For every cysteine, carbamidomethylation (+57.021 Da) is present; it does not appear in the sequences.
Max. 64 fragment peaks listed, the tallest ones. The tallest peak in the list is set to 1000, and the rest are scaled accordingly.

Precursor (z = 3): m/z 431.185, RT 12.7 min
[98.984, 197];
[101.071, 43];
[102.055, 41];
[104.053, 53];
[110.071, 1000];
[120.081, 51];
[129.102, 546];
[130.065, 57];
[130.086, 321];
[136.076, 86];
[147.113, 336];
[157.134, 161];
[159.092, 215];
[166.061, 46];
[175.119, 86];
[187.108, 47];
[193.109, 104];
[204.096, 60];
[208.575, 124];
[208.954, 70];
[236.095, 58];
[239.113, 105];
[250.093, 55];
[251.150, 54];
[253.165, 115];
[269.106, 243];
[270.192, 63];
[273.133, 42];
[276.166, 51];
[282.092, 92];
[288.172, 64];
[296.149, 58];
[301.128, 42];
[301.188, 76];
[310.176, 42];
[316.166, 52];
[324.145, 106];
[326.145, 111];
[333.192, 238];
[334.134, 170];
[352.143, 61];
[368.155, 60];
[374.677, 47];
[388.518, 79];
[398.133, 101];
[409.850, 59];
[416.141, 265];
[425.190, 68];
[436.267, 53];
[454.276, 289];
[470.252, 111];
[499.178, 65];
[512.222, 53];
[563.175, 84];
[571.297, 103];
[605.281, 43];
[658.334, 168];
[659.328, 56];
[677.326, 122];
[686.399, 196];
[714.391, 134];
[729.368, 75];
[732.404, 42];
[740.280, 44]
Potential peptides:
* HMM[+15.9949]M[+15.9949]ASTHWK, probability 99%
Monoisotopic mass: 1290.5308 Da | Bonds covered: 8 of 9 | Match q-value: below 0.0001 | Source protein: Succinate dehydrogenase [ubiquinone] cytochrome b small subunit (MEDL_55971, A0A8S3UMG8) | Residues: 67-76 | Species: Mytilus edulis | Measured neutral mass: 1290.533 Da | Stretches of unproven order: H1-M2
Assignments:
- Imm-M, 104.053
- Imm-H, 110.071
- y1-H2O, 129.102
- y1-NH3, 130.086
- y1, 147.113
- Imm-W, 159.092
- b3^2+, 208.575
- internal TH, 239.113
- b2, 269.106
- b4^2+, 282.092
- internal HW-CO, 296.149
- y2-NH3, 316.166
- internal HW, 324.145
- internal STH, 326.145
- y2, 333.192
- b3-CH4SO, 352.143
- b3-H2O, 398.133
- parent-CH4SO^3+, 409.850
- b3, 416.141
- internal THW, 425.190
- y3, 470.252
- b4-CH4SO, 499.178
- y8^2+, 512.222
- b4, 563.175
- y4, 571.297
- y5, 658.334
- y6, 729.368

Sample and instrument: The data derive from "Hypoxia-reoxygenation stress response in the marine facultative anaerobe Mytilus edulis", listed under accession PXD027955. This one is from Mytilus edulis. The digestion used trypsin. The peptides were measured on Q Exactive.